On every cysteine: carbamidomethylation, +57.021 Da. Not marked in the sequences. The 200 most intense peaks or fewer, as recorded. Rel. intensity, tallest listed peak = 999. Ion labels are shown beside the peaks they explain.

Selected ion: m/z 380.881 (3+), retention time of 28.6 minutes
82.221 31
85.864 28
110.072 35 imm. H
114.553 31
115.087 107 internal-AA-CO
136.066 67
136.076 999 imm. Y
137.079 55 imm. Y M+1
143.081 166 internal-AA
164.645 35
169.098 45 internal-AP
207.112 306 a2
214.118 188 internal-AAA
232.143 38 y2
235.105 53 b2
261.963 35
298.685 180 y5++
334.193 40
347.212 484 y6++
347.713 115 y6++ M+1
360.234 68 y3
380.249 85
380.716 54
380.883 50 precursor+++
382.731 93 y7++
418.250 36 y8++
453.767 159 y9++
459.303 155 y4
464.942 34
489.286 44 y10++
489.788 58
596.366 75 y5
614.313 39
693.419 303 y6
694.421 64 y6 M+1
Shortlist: {"YAAAAPHVKGR": 0.99}
Modified residues: none
Elemental formula: C51H81N17O13
Calculated monoisotopic mass: 1139.6200 Da
Cleavages seen: 9 of 10

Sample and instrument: Species in the dataset: Leishmania tarentolae and Trypanosoma cruzi cruzi. Cleaved with trypsin. The data come from Q Exactive.